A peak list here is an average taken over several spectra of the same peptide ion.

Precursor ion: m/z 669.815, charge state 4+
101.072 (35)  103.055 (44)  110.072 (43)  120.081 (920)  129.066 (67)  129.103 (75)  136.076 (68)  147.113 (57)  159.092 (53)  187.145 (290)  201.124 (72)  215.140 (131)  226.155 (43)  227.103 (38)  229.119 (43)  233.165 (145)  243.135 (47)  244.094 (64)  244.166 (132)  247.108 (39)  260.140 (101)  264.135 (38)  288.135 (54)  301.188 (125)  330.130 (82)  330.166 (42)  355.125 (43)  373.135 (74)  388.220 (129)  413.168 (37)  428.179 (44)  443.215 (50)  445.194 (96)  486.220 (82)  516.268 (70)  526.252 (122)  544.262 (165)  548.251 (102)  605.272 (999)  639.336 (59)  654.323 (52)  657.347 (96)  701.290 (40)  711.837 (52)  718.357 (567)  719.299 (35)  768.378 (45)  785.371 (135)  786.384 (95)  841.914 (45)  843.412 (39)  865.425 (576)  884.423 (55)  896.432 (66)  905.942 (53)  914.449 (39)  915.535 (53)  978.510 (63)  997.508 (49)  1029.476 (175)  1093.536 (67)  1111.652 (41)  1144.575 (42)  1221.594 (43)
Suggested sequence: QYPESNFGAIFDYFLAERDHEK (near certain, 99%)
PTMs: none
Calculated mass: 2675.2292 Da
Bonds covered: 10 of 21
Peak labels:
ion	m/z
a1	101.072
immonium H	110.072
immonium F	120.081
y1-H2O	129.103
immonium Y	136.076
y1	147.113
a2	264.135
internal-PESN	428.179
y10++	654.323
b6-H2O	701.290
y11++	711.837
b6	719.299
y12++	785.371
y13++	841.914
y7	884.423
y15++	905.942
y8	997.508
y9	1144.575

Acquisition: Taxonomy: Escherichia coli. Method used for fragmentation: HCD.